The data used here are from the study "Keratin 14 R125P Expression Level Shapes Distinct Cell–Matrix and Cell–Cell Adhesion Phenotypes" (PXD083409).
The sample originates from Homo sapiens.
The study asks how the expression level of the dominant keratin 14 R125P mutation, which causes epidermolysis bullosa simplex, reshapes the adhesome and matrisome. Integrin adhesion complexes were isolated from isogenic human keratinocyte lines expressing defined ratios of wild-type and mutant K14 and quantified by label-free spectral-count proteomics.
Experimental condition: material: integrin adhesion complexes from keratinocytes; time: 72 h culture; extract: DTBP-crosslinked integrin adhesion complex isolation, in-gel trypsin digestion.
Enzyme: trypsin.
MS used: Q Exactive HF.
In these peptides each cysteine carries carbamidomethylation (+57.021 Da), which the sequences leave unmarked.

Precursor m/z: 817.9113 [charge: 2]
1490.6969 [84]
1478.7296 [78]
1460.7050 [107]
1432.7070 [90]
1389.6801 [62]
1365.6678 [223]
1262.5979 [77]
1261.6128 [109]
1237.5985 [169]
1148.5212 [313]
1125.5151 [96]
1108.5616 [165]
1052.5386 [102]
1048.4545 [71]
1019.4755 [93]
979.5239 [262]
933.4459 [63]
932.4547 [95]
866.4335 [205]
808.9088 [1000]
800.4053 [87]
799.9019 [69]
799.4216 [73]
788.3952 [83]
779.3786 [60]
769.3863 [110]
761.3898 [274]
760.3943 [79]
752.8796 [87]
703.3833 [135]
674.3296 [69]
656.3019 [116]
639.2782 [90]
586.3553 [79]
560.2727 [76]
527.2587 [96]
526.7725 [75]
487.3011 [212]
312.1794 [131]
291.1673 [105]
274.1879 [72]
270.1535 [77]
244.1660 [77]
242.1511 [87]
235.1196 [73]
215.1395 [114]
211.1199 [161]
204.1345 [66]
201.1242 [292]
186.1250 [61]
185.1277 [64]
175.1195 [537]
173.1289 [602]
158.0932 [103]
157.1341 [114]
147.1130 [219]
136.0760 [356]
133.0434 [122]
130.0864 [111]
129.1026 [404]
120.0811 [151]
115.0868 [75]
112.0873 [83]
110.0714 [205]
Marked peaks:
m/z 175.1195: y1 +R
m/z 487.3011: y4 +LQA
m/z 703.3833: y6 +SE
m/z 866.4335: y7 +Y
m/z 979.5239: y8 +L
m/z 1108.5616: y9 +E
m/z 1237.5985: y10 +E
m/z 1365.6678: y11 +Q
m/z 761.3898: y12^2 +R
m/z 270.1535: b2 +[Acetyl]-AR
m/z 527.2587: b4 +QE
m/z 656.3019: b5 +E
m/z 769.3863: b6 +L
m/z 932.4547: b7 +Y
m/z 1019.4755: b8 +S
m/z 1148.5212: b9 +E
m/z 1261.6128: b10 +L
m/z 1389.6801: b11 +Q
m/z 1460.7050: b12 +A
m/z 158.0932: y1-NH3
m/z 674.3296: y11-H2O^2
m/z 752.8796: y12-NH3^2
m/z 639.2782: b5-NH3
m/z 1432.7070: a12
m/z 808.9088: prec-H2O^2
m/z 242.1511: LQ internal
m/z 112.0873: imm. R-NH3
m/z 136.0760: imm. Y
First choice: [Acetyl]-ARQEELYSELQAR (likely, 75%)
Observed mass: 1633.808 Da